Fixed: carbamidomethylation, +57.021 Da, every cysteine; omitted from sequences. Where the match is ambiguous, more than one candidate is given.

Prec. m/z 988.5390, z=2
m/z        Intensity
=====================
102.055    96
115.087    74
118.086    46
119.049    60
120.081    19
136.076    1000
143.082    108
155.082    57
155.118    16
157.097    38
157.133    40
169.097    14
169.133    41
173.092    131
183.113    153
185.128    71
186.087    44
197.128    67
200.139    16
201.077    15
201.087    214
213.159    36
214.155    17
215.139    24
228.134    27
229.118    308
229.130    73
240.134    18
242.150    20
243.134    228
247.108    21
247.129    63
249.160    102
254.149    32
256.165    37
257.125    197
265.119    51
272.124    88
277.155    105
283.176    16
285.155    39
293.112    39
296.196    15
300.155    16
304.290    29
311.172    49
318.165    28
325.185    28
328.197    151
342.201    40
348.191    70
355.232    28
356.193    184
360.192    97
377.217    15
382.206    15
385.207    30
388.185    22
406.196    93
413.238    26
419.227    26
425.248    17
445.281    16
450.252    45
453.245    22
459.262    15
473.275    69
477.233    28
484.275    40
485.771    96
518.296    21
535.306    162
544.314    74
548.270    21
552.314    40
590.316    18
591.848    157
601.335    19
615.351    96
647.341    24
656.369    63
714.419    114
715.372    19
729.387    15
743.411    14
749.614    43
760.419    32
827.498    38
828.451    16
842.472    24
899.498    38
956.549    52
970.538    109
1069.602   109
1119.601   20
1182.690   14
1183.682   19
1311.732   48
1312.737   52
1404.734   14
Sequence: VGAGAPVYLAAVLEYLAAEV [secure, 99%]
Elemental formula: C93H146N20O27
Precursor mass error: -1.6 ppm
Share of listed intensity explained: 55%
Cleavages seen: 15 of 19
Measured neutral mass: 1975.063 Da
Cleavage: one end was not made by the enzyme
Order not fixed by the main ion series: V1-G2, L9-A10, Y15-A17
Fragment matches: 136.076 -> imm. Y, 229.118 -> y2-H2O, 257.125 -> internal GAGA, 356.193 -> b5, 328.197 -> a5, 1069.602 -> b12, 970.538 -> b11, 360.192 -> internal PVY, 615.351 -> internal PVYLAA, 102.055 -> imm. E, 406.196 -> internal LEY, 272.124 -> internal AAE, 544.314 -> internal PVYLA, 348.191 -> internal YLA, 473.275 -> internal PVYL, 247.129 -> y2, 1312.737 -> b14 isotope, 1311.732 -> b14, 118.086 -> y1, 186.087 -> internal GAG, 484.275 -> y5-H2O, 342.201 -> internal VLE, 552.314 -> b7, 285.155 -> b4, 899.498 -> b10, 157.097 -> b2, 256.165 -> internal LAA, 385.207 -> internal LAAE, 318.165 -> y3, 325.185 -> internal GAPV, 477.233 -> internal EYLA, 355.232 -> internal LAAV, 228.134 -> b3, 413.238 -> internal AVLE, 419.227 -> internal YLAA, 647.341 -> y6-H2O, 388.185 -> internal LEY-H2O, 453.245 -> b6, 242.150 -> internal AAV, 715.372 -> b8, 425.248 -> a6, 200.139 -> a3, 300.155 -> y3-H2O, 1182.690 -> b13

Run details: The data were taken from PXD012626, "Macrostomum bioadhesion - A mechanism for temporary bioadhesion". The specimen is from Macrostomum lignano. Sample conditions: strain: DV1. Proteolysis was carried out with trypsin. Fragmentation by HCD; spectra measured on Q Exactive.